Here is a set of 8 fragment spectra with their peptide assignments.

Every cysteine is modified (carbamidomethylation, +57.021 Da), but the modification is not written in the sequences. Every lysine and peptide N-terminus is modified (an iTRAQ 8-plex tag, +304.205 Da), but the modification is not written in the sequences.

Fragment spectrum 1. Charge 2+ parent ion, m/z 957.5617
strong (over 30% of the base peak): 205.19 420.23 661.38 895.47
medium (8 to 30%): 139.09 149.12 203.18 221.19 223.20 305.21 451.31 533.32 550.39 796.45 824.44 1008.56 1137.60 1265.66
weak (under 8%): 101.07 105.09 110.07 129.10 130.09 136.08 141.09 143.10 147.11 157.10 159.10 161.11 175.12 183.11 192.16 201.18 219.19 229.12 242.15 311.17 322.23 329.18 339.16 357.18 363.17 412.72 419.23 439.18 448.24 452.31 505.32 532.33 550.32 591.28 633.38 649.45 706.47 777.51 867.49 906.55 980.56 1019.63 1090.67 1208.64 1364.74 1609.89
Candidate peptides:
- DIQYAIEAGVVK [0.99]
Modifications: only the fixed ones | Theoretical neutral mass: 1913.1083 Da | Bond coverage: 11 of 11 | Precursor neutral mass: 1913.109 Da
Annotated peaks:
101.07	immonium Q
129.10	int. GV-CO
136.08	immonium Y
157.10	int. GV
242.15	int. IQ
357.18	int. EAGV
363.17	int. QYA
420.23	b1+
451.31	y1+
505.32	a2+
533.32	b2+
550.39	y2+
633.38	a3+
649.45	y3+
661.38	b3+
706.47	y4+
777.51	y5+
796.45	a4+
824.44	b4+
895.47	b5+
906.55	y6+
1008.56	b6+
1019.63	y7+
1090.67	y8+
1137.60	b7+
1208.64	b8+
1265.66	b9+
1364.74	b10+

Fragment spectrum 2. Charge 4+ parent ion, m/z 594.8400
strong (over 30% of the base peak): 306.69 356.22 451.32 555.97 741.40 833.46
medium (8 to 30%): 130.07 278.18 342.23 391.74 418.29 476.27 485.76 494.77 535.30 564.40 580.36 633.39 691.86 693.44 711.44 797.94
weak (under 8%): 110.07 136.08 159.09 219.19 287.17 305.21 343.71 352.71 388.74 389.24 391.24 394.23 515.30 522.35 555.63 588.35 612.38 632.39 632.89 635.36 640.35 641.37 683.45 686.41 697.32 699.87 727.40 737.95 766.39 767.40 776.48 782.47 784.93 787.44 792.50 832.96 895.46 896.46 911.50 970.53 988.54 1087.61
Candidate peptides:
- LHGVPGLEEGREYAIK [0.99]
Modifications: only the fixed ones | Theoretical neutral mass: 2375.3423 Da | Bond coverage: 9 of 15 | Precursor neutral mass: 2375.331 Da
Annotated peaks:
110.07	immonium H
136.08	immonium Y
278.18	b2++
306.69	b3++
356.22	b4++
391.24	y4-NH3++
418.29	b1+
451.32	y1+
555.97	y12+++
564.40	y2+
612.38	b3+
635.36	y8++
683.45	a4+
699.87	y9++
711.44	b4+
784.93	y11++
833.46	y12++
911.50	y14++

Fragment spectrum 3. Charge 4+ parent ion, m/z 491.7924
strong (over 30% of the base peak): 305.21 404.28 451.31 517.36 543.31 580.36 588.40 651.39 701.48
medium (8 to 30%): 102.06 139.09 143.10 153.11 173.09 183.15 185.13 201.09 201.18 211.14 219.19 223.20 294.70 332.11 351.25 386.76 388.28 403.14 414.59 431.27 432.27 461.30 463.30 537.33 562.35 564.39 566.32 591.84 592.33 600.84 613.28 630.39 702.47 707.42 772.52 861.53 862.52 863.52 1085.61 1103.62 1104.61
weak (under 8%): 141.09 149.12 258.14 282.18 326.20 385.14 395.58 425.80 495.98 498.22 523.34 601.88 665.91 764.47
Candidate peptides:
- VLAIATDDPLAEK [0.99]
Modifications: only the fixed ones | Theoretical neutral mass: 1963.1451 Da | Bond coverage: 10 of 12 | Precursor neutral mass: 1963.140 Da
Annotated peaks:
102.06	immonium E
173.09	int. AT
183.15	int. PL-CO
185.13	int. LA
201.09	int. AE
211.14	int. PL
282.18	int. PLA
305.21	tag ion
326.20	y3++
332.11	int. TDD
403.14	int. ATDD
404.28	b1+
431.27	y5++
451.31	y1+
517.36	b2+
562.35	y2-H2O+
580.36	y2+
588.40	b3+
651.39	y3+
701.48	b4+
764.47	y4+
772.52	b5+
861.53	y5+
1085.61	b8-H2O+
1103.62	b8+

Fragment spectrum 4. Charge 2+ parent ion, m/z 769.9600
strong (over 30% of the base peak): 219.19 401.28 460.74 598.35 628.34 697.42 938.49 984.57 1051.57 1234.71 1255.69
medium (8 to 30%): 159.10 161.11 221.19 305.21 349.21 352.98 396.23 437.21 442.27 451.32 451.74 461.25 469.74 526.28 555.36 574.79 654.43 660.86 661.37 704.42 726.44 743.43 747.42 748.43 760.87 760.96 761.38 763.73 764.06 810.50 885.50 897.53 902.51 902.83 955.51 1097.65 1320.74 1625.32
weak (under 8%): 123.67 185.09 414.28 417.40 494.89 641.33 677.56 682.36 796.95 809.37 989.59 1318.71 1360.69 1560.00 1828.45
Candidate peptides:
- HLVDFATK [0.90]
Modifications: only the fixed ones | Theoretical neutral mass: 1537.9078 Da | Bond coverage: 4 of 7 | Precursor neutral mass: 1537.905 Da
Annotated peaks:
414.28	a1+
442.27	b1+
451.32	y1+
555.36	b2+
654.43	b3+
760.96	precursor-H2O++
885.50	y5+
984.57	y6+
1097.65	y7+

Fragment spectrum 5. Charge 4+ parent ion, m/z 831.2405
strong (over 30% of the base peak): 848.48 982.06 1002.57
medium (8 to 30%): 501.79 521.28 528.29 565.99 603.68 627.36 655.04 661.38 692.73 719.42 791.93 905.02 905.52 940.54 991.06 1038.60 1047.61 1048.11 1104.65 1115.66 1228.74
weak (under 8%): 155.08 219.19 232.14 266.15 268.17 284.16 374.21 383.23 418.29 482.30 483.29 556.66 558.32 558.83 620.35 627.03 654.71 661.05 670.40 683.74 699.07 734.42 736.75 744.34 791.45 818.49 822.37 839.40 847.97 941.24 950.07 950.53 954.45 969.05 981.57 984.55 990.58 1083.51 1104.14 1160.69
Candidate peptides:
- LKNM[Oxidation]DLQDIIATLILPSVVVFAAGR [0.99]
Modifications: oxidation on M4 | Theoretical neutral mass: 3320.9355 Da | Bond coverage: 18 of 24 | Precursor neutral mass: 3320.933 Da
Annotated peaks:
232.14	y2+
266.15	int. PSV-H2O
284.16	int. PSV
374.21	y4+
418.29	b1+
482.30	int. PSVVV
501.79	y10++
521.28	y5+
620.35	y6+
661.38	b6-H2O++
670.40	b6++
719.42	y7+
734.42	b7++
791.93	b8++
818.49	y8+
848.48	b9++
905.02	b10++
905.52	y9+
940.54	b11++
982.06	b12-H2O++
984.55	y10-H2O+
991.06	b12++
1002.57	y10+
1038.60	b13-H2O++
1047.61	b13++
1048.11	b13++ 13C
1104.14	b14++
1104.65	b14++ 13C
1115.66	y11+
1160.69	b15++
1228.74	y12+

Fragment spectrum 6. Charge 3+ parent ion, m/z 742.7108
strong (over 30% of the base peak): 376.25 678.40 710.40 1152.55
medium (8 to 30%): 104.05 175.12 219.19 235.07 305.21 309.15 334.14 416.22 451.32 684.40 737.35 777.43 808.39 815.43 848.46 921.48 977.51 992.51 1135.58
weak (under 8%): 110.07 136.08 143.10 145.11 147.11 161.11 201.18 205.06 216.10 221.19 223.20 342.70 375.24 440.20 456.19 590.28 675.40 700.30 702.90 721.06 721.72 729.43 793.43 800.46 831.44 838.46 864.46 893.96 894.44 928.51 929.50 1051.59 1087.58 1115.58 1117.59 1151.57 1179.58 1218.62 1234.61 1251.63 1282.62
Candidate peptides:
- APPNM[Oxidation]IM[Oxidation]GTEAGTMLTVR [0.95]
Modifications: oxidation on M5 and oxidation on M7 | Theoretical neutral mass: 2225.1161 Da | Bond coverage: 10 of 17 | Precursor neutral mass: 2225.111 Da
Annotated peaks:
104.05	immonium M
175.12	y1+
309.15	int. PPN
375.24	y3+
376.25	b1+
416.22	y8-NH3++
456.19	int. PPNM[Oxidation]
684.40	b4+
777.43	y7+
831.44	b5+
848.46	y8+
977.51	y9+
1135.58	y11+
1218.62	y12-CH4SO+
1282.62	y12+

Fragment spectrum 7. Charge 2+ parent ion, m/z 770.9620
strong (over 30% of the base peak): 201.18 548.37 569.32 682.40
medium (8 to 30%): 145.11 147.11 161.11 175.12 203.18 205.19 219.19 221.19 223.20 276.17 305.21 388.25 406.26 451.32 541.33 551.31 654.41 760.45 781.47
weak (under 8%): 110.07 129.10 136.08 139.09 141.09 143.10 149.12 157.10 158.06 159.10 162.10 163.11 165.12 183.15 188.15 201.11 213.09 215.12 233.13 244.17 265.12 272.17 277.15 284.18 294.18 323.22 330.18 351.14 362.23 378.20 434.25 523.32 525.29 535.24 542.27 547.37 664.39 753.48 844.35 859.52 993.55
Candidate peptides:
- TYLVPDPK [0.99]
Modifications: only the fixed ones | Theoretical neutral mass: 1539.9122 Da | Bond coverage: 6 of 7 | Precursor neutral mass: 1539.909 Da
Annotated peaks:
136.08	immonium Y
213.09	int. PD
277.15	int. YL
305.21	tag ion
406.26	b1+
451.32	y1+
541.33	a2+
548.37	y2+
551.31	b2-H2O+
569.32	b2+
654.41	a3+
664.39	b3-H2O+
682.40	b3+
753.48	a4+
760.45	y4+
781.47	b4+
859.52	y5+
993.55	b6+

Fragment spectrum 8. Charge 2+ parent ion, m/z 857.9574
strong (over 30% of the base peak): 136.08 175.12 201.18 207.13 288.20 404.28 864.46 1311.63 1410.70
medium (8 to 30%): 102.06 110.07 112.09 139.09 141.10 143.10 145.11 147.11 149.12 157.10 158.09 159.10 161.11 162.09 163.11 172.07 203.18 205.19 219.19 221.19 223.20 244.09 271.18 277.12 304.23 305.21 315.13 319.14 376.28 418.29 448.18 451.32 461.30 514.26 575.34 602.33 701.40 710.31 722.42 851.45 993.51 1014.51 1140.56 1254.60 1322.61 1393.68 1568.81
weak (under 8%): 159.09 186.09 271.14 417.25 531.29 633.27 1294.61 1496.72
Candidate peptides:
- VGNFEYVANELR [0.99]
Modifications: only the fixed ones | Theoretical neutral mass: 1713.8993 Da | Bond coverage: 11 of 11 | Precursor neutral mass: 1713.900 Da
Annotated peaks:
102.06	immonium E
112.09	immonium R-NH3
136.08	immonium Y
158.09	y1-NH3+
172.07	int. GN
175.12	y1+
186.09	int. AN
244.09	int. NE
271.18	y2-NH3+
277.12	int. FE
288.20	y2+
315.13	int. ANE
319.14	int. GNF
404.28	b1+
417.25	y3+
448.18	int. GNFE
461.30	b2+
514.26	y4-NH3+
531.29	y4+
575.34	b3+
602.33	y5+
701.40	y6+
722.42	b4+
851.45	b5+
864.46	y7+
993.51	y8+
1014.51	b6+
1140.56	y9+
1254.60	y10+
1294.61	y11-NH3+
1311.63	y11+
1410.70	b10-NH3+

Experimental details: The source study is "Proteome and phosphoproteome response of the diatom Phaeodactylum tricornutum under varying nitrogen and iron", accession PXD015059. Origin (species): Phaeodactylum tricornutum. Digestion: trypsin. Acquisition instrument: LTQ Orbitrap Velos.